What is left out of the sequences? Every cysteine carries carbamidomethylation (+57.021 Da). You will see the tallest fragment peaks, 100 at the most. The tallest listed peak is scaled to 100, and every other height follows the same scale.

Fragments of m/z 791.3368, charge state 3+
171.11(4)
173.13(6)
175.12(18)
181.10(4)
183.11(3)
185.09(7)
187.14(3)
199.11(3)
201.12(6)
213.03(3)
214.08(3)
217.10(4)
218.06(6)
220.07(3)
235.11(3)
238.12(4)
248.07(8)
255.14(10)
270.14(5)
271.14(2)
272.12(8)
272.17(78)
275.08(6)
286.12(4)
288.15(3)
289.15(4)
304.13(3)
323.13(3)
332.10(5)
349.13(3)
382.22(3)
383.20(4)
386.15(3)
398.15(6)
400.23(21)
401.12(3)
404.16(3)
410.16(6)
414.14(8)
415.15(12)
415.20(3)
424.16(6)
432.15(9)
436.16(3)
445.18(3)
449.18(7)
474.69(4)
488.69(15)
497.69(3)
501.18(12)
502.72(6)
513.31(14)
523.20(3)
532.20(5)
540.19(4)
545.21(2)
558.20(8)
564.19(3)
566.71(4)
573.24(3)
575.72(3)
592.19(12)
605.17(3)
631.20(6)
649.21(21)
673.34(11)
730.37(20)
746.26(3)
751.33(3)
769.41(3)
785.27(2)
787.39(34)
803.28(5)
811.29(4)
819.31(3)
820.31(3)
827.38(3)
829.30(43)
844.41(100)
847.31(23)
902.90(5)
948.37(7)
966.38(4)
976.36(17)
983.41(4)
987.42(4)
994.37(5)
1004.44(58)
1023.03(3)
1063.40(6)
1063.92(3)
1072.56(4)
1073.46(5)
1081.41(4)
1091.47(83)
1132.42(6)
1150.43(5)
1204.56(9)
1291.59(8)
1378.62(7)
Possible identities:
  (+26.02)-TGSCCGPTFSSLSCGGGCLQPR (85%)
  none of these (15%)
Modified residues: an acetaldehyde adduct on the N-terminus | Calculated monoisotopic mass: 2370.9814 Da | Mass error: +3.0 ppm | Intensity explained: 79% | Bond coverage: 20 of 21 | Observed mass: 2370.989 Da | Order not shown by the fragments: T1-G2
Ion assignments:
m/z 175.12: y1
m/z 272.17: y2
m/z 400.23: y3
m/z 513.31: y4
m/z 673.34: y5
m/z 730.37: y6
m/z 787.39: y7
m/z 844.41: y8
m/z 1004.44: y9
m/z 502.72: y9^2
m/z 1091.47: y10
m/z 1204.56: y11
m/z 1291.59: y12
m/z 1378.62: y13
m/z 185.09: b2
m/z 272.12: b3
m/z 432.15: b4
m/z 592.19: b5
m/z 649.21: b6
m/z 746.26: b7
m/z 847.31: b8
m/z 994.37: b9
m/z 1081.41: b10
m/z 255.14: y2-NH3
m/z 382.22: y3-H2O
m/z 383.20: y3-NH3
m/z 827.38: y8-NH3
m/z 987.42: y9-NH3
m/z 1073.46: y10-H2O
m/z 414.14: b4-H2O
m/z 631.20: b6-H2O
m/z 829.30: b8-H2O
m/z 976.36: b9-H2O
m/z 1063.40: b10-H2O
m/z 1150.43: b11-H2O
m/z 404.16: a4
m/z 564.19: a5
m/z 819.31: a8
m/z 966.38: a9
m/z 171.11: PT-CO internal
m/z 173.13: SL-CO internal
m/z 181.10: PT-H2O internal
m/z 183.11: SL-H2O internal
m/z 199.11: PT internal
m/z 201.12: SL internal
m/z 217.10: FS-H2O internal
m/z 218.06: CG internal
m/z 220.07: SC-CO internal
m/z 235.11: FS internal
m/z 248.07: SC internal
m/z 270.14: SSL-H2O internal
m/z 275.08: CGG internal
m/z 288.15: SSL internal
m/z 332.10: CGGG internal

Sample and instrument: The sample was obtained from Mus musculus. Experimental condition: treatment: anti-MCCA antibody pull-down. The proteins underwent trypsin digestion. Mass spectrometer: Q Exactive. Fragmentation method: HCD.